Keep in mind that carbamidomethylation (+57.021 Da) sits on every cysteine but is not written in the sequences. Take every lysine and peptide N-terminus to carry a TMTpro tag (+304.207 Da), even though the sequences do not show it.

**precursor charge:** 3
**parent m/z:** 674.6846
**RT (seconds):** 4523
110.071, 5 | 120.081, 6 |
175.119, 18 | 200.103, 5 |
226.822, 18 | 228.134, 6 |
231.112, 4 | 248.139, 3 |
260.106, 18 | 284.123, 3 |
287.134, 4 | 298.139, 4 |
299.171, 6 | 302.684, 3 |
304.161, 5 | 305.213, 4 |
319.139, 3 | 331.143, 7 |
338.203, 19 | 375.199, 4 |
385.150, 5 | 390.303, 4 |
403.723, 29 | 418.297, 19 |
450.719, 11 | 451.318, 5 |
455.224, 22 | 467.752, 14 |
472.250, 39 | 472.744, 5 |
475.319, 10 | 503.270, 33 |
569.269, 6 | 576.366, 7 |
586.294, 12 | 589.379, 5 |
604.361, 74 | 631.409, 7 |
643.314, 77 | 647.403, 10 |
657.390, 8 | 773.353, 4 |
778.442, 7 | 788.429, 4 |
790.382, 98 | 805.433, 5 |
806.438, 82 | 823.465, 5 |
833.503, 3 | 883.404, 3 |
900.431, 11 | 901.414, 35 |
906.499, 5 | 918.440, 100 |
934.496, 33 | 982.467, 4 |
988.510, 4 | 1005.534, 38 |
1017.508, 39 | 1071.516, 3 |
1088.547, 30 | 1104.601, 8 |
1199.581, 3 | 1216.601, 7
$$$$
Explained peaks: immonium F at 120.081 | y1 at 175.119 | internal-QA at 200.103 | internal-VQ at 228.134 | internal-MQ at 260.106 | y2-NH3 at 287.134 | internal-PAE at 298.139 | internal-QAV at 299.171 | y2 at 304.161 | whole tag at 305.213 | internal-FGN at 319.139 | internal-AMQ at 331.143 | y3 at 375.199 | a1 at 390.303 | b1 at 418.297 | y8-H2O^2 at 450.719 | y4-NH3 at 455.224 | y4 at 472.250 | b2 at 475.319 | y5-NH3 at 569.269 | a3 at 576.366 | y5 at 586.294 | b3 at 604.361 | y6 at 643.314 | b4-H2O at 657.390 | y7-NH3 at 773.353 | a5 at 778.442 | b5-H2O at 788.429 | y7 at 790.382 | b5 at 806.438 | y8-H2O at 900.431 | y8-NH3 at 901.414 | a6 at 906.499 | y8 at 918.440 | b6 at 934.496 | b7-NH3 at 988.510 | b7 at 1005.534 | y9 at 1017.508 | y10-NH3 at 1071.516 | y10 at 1088.547 | b8 at 1104.601 | y11-NH3 at 1199.581 | y11 at 1216.601
Hits:
- LGEAMQAVQFGNPAER: firm, 99%
Precursor error: -0.3 ppm
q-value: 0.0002
Observed mass: 2021.032 Da
Residues whose order the peaks leave open: A4-M5

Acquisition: Digestion of the proteins employed trypsin. Acquisition instrument: Orbitrap Fusion Lumos.